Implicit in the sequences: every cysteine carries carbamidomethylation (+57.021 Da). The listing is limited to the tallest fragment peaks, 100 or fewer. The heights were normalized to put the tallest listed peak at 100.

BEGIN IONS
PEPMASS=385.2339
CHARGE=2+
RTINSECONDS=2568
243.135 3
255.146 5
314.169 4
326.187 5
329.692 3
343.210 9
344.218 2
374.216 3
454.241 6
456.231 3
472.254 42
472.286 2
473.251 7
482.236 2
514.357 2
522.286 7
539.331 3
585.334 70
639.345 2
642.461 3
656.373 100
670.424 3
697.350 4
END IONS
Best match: IAIEAPR - moderate; alternatively LALEAPR - very low
Leucine and isoleucine cannot be told apart here.
Observed mass: 768.453 Da
Identified fragments (top candidate): 243.135 is internal IE; 255.146 is y2-NH3; 314.169 is internal AIE; 326.187 is y3-NH3; 343.210 is y3; 454.241 is y4-H2O; 472.254 is y4; 585.334 is y5; 639.345 is y6-NH3; 656.373 is y6

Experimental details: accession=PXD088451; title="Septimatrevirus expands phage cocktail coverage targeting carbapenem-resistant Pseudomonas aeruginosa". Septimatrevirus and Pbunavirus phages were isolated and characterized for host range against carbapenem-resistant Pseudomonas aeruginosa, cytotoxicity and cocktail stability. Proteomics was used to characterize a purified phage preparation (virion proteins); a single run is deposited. The proteins underwent trypsin digestion. For these measurements the instrument was timsTOF HT.